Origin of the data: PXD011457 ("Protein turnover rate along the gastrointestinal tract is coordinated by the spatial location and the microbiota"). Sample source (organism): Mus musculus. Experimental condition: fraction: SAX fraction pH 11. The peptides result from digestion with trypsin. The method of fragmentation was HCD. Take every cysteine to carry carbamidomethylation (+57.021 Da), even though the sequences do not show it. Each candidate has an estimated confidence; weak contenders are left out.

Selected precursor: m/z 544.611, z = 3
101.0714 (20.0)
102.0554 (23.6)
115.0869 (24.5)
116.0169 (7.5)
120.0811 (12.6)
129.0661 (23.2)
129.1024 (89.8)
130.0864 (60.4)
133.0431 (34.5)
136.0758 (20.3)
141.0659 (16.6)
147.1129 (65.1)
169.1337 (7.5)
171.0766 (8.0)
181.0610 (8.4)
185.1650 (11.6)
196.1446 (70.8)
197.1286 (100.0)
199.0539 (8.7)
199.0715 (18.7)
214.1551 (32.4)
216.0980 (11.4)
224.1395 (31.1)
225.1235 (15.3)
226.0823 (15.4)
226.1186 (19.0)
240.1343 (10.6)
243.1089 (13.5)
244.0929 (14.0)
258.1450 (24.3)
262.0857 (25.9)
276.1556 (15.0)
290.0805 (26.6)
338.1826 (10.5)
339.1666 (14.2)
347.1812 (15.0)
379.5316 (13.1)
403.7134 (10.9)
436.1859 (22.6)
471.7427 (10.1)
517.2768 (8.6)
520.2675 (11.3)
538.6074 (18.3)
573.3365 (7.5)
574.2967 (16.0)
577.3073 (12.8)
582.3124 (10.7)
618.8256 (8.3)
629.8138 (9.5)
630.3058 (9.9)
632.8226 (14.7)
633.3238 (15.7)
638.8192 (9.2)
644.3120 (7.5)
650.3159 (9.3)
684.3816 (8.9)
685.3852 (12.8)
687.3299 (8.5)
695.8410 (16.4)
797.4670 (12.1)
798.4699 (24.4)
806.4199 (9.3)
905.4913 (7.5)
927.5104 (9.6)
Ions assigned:
147.1129  y1
276.1556  y2
436.1859  y3
650.3159  y5
806.4199  y6
403.7134  y6^2+
905.4913  y7
517.2768  y8^2+
574.2967  y9^2+
638.8192  y10^2+
695.8410  y11^2+
129.1024  y1-18
130.0864  y1-17
258.1450  y2-18
629.8138  y10-18^2+
630.3058  y10-17^2+
687.3299  y11-17^2+
224.1395  b2-18
225.1235  b2-17
338.1826  b3-18
339.1666  b3-17
101.0714  a1
214.1551  a2
538.6074  p-18^3+
102.0554  immonium E
133.0431  immonium C(cam)
Likeliest peptide: QLNENQVRTLCEK
Posterior probability: 99%
Other contenders: n/a
Chemical formula: C66H114N22O24S; Cleavages seen: 10 of 12; Protein match: Serine/threonine-protein phosphatase 2A catalytic subunit beta isoform (Ppp2cb, P62715); Position in protein: 22-34